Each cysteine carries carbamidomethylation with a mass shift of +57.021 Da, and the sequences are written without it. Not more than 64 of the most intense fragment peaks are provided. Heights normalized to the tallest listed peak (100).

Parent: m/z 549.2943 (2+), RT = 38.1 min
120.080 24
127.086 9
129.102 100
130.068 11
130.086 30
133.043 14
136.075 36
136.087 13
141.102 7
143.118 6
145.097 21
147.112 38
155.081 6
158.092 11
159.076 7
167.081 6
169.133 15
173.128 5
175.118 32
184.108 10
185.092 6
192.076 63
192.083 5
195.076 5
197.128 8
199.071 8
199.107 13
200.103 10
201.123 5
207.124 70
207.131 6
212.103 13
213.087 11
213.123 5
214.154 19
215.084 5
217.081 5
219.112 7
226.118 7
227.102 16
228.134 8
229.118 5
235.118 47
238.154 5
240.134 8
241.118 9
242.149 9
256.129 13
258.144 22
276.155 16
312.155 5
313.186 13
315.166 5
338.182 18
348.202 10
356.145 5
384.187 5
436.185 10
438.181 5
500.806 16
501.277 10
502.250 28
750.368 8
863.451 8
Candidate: (+26)-TQVLQPEEK
Match probability: 65%
Measured neutral mass: 1096.574 Da
Fragment ions:
120.080 24 ?
127.086 9 ?
129.102 100 y1-H2O+
130.068 11 ?
130.086 30 y1-NH3+
133.043 14 ?
136.075 36 ?
136.087 13 ?
141.102 7 ?
143.118 6 ?
145.097 21 ?
147.112 38 y1+
155.081 6 ?
158.092 11 ?
159.076 7 ?
167.081 6 ?
169.133 15 ?
173.128 5 ?
175.118 32 ?
184.108 10 ?
185.092 6 ?
192.076 63 ?
192.083 5 ?
195.076 5 ?
197.128 8 ?
199.071 8 ?
199.107 13 ?
200.103 10 ?
201.123 5 ?
207.124 70 ?
207.131 6 ?
212.103 13 ?
213.087 11 ?
213.123 5 ?
214.154 19 ?
215.084 5 ?
217.081 5 ?
219.112 7 ?
226.118 7 ?
227.102 16 ?
228.134 8 a2+
229.118 5 ?
235.118 47 ?
238.154 5 ?
240.134 8 ?
241.118 9 ?
242.149 9 ?
256.129 13 b2+
258.144 22 y2-H2O+
276.155 16 y2+
312.155 5 ?
313.186 13 ?
315.166 5 ?
338.182 18 ?
348.202 10 ?
356.145 5 ?
384.187 5 ?
436.185 10 ?
438.181 5 ?
500.806 16 ?
501.277 10 ?
502.250 28 y4+
750.368 8 ?
863.451 8 ?

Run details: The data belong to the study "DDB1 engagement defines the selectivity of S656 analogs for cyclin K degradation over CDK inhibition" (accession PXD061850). The biological material was derived from Homo sapiens. Sample conditions: strain: OCI-AML5; material: cells. Cleaved with trypsin. Acquired on Q Exactive HF with HCD.